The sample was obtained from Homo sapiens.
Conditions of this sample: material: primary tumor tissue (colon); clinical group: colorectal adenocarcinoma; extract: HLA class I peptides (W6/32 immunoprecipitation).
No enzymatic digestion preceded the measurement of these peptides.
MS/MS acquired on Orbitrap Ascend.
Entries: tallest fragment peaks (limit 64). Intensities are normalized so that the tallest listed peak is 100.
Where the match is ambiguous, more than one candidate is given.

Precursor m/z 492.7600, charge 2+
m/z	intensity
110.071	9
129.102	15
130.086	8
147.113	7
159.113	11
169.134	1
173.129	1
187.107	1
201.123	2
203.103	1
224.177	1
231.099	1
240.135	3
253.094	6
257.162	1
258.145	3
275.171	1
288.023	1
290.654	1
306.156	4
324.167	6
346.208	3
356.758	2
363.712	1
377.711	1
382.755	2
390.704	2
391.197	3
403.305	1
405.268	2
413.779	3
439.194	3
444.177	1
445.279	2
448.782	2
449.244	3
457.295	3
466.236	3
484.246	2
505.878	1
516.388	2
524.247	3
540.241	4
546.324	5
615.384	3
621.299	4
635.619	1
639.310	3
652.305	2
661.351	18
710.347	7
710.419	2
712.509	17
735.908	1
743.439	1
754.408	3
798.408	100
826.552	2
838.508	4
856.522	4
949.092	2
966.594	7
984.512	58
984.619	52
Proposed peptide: SVHDTVAQK (0.99)
PTMs: none | Mass error: +1.9 ppm | Bond coverage: 8 of 8 | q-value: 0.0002 | Protein: MAGUK p55 subfamily member 7 (MPP7, Q5T2T1) | Residues: 109-117 | Neutral mass: 983.505 Da | Residues the ladder does not order: none
Interpreted peaks: [(147.113, "y1+"), (275.171, "y2+"), (346.208, "y3+"), (445.279, "y4+"), (546.324, "y5+"), (661.351, "y6+"), (798.408, "y7+"), (449.244, "y8++"), (187.107, "b2+"), (324.167, "b3+"), (439.194, "b4+"), (540.241, "b5+"), (639.310, "b6+"), (710.347, "b7+"), (129.102, "y1-H2O+"), (130.086, "y1-NH3+"), (257.162, "y2-H2O+"), (258.145, "y2-NH3+"), (390.704, "y7-H2O++"), (391.197, "y7-NH3++"), (306.156, "b3-H2O+"), (621.299, "b6-H2O+"), (159.113, "a2+"), (484.246, "p-NH3++"), (984.512, "p+"), (173.129, "TV-CO internal"), (201.123, "TV internal"), (253.094, "HD internal"), (110.071, "imm(H)")]